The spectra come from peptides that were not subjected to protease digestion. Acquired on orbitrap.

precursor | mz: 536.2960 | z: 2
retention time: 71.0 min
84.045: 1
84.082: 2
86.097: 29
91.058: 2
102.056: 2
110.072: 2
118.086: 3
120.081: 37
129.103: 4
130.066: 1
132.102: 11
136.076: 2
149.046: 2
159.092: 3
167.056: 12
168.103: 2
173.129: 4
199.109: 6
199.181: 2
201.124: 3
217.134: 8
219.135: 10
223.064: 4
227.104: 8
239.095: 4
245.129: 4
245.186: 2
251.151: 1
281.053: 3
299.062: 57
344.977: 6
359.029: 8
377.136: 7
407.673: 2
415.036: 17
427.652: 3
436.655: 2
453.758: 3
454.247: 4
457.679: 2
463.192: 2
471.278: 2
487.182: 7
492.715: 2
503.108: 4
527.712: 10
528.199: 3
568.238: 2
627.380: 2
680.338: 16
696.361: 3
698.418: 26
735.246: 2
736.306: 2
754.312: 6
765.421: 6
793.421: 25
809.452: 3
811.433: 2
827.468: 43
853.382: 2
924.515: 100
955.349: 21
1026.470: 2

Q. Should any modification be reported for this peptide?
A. Nope.

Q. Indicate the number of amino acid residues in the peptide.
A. 9 residues in total.

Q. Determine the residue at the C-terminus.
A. Leucine or isoleucine (L/I).

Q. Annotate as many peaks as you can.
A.
132.10	y1
245.19	y2
471.28	y4
627.38	y5
698.42	y6
827.47	y7
924.52	y8
245.13	b2
809.45	y7-H2O
453.76	y8-H2O++
454.25	y8-NH3++
217.13	a2
199.11	int. PE-CO
227.10	int. PE
680.34	int. PEARPE
84.05	Imm-E-H2O
86.10	Imm-L/I
102.06	Imm-E
120.08	Imm-F

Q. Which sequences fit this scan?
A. FPEARPELL, very high

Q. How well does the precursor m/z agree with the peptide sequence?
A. Taking 536.2953 as the calculated m/z, the error equals +1.3 ppm.

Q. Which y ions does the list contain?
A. y1, y2, y4, y5, y6, y7 and y8.

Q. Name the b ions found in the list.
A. b2.

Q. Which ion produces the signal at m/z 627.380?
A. The signal at m/z 627.380 corresponds to y5, namely the last 5 residues (RPELL), charge 1+.